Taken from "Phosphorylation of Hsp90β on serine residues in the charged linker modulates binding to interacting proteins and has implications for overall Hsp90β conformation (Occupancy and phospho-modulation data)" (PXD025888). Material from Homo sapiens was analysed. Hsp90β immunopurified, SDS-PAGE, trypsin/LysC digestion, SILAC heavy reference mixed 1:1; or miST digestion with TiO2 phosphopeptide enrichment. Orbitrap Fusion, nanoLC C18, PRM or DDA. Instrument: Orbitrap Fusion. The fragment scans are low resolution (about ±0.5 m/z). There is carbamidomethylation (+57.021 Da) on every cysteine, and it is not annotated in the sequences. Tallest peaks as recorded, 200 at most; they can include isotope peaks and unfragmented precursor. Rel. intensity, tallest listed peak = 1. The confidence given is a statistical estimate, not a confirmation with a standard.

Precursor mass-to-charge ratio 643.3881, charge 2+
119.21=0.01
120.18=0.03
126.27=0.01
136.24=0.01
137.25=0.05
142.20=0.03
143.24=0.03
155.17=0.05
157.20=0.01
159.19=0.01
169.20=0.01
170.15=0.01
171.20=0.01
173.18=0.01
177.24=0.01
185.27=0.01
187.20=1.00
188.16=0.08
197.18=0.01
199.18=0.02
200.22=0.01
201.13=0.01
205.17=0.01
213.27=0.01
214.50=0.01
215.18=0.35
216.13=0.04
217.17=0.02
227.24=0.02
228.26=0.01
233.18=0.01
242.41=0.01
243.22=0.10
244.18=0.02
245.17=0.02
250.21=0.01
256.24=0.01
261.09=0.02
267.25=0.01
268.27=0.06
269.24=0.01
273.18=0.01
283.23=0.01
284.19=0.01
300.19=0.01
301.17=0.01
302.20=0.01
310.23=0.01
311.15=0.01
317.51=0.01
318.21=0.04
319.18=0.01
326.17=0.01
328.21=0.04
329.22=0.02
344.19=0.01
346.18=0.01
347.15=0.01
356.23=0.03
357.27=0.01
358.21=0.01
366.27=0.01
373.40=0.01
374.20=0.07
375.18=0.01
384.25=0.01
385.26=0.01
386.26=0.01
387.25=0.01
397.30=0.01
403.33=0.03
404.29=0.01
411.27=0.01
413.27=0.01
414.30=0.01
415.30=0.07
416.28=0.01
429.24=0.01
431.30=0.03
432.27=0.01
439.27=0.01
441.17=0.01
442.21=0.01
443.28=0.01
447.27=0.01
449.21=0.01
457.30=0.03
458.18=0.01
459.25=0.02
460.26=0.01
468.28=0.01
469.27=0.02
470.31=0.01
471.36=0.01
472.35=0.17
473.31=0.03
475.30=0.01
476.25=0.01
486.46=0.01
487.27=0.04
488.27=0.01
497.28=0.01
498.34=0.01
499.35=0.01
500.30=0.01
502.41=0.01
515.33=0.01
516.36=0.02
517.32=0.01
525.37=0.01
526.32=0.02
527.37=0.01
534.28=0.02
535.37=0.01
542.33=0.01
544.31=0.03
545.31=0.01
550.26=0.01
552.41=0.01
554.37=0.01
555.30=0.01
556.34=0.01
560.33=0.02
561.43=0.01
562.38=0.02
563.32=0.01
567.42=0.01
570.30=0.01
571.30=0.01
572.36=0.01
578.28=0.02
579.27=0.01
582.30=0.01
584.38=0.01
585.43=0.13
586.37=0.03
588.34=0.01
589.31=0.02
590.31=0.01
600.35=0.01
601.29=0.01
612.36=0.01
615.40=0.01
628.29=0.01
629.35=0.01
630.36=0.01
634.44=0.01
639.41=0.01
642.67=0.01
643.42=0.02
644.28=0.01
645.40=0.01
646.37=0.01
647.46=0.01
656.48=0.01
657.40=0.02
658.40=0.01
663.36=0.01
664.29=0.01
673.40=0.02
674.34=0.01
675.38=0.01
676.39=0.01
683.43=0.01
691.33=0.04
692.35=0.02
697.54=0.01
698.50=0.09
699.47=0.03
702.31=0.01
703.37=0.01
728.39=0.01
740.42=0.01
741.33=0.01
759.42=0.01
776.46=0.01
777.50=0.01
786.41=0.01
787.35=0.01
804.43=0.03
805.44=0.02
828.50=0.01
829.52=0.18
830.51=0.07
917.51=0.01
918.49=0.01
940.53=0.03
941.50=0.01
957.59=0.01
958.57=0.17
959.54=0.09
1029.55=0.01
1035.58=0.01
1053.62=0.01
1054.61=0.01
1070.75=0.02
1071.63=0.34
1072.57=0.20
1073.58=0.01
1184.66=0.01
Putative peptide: TILEMLLGFLK[Label:13C(6)15N(2)]
How sure: firm
Mods: a heavy SILAC label on K11; Elemental formula: C55[13C]6H104N10[15N]2O15S; Calculated mass: 1284.7607 Da; Explained intensity: 62%; Cleavages seen: 9 of 10; Protein: MMS19 nucleotide excision repair protein homolog (MMS19, Q96T76); Protein's organism: Homo sapiens; Precursor neutral mass: 1284.762 Da
Explained peaks: [(155.17, "y1 +K[Label:13C(6)15N(2)]"), (268.27, "y2 +L"), (415.30, "y3 +F"), (472.35, "y4 +G"), (585.43, "y5 +L"), (698.50, "y6 +L"), (829.52, "y7 +M"), (958.57, "y8 +E"), (1071.63, "y9 +L"), (215.18, "b2 +TI"), (328.21, "b3 +L"), (457.30, "b4 +E"), (137.25, "y1-H2O"), (940.53, "y8-H2O"), (187.20, "a2"), (673.40, "a6"), (120.18, "F immonium"), (416.28, "y3 isotope"), (458.18, "b4 isotope"), (473.31, "y4 isotope"), (586.37, "y5 isotope"), (699.47, "y6 isotope"), (830.51, "y7 isotope"), (941.50, "y8-H2O isotope"), (959.54, "y8 isotope"), (1072.57, "y9 isotope")]